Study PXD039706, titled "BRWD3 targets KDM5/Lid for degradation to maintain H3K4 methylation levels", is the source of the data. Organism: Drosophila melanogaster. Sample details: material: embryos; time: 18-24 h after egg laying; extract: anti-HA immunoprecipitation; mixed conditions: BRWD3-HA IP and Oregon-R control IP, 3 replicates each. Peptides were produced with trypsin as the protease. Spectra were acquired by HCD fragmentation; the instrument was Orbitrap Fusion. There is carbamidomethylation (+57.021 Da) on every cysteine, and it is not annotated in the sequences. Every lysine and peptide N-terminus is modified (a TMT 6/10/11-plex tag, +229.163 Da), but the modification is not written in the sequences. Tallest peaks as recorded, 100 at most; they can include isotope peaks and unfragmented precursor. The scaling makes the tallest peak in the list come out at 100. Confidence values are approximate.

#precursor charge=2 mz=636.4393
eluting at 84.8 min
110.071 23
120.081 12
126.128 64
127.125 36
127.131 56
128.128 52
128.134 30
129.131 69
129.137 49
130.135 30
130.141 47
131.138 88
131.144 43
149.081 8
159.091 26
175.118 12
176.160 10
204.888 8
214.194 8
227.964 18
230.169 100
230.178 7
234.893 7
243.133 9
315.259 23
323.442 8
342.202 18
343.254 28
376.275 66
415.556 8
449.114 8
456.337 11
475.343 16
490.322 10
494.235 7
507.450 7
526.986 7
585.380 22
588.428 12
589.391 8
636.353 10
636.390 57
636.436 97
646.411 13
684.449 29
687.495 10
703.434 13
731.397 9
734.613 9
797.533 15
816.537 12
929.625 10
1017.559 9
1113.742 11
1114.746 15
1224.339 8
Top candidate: ILEVLVK
Probability correct: 99%
Other possibilities: none
Modified residues: only the fixed ones | Chemical formula: C55[13C]8H112N10[15N]2O14 | Intensity explained: 74% | Protein: Tuberous sclerosis gene product-1 homolog (Tsc1, Q9U9A9) | Protein's organism: Drosophila melanogaster
Fragment assignments:
- cleaved tag, 230.17
- parent²⁺, 636.44
- reporter, 131.14
- reporter, 129.13
- y1, 376.28
- reporter, 126.13
- reporter, 127.13
- reporter, 128.13
- reporter, 129.14
- reporter, 130.14
- reporter, 131.14
- reporter, 127.13
- reporter, 130.14
- reporter, 128.13
- b4, 684.45
- b1, 343.25
- a1, 315.26
- b3, 585.38
- LEV internal, 342.20
- y2, 475.34
- b5, 797.53
- y3, 588.43
- y5, 816.54
- b2, 456.34
- y6, 929.63
- y4, 687.50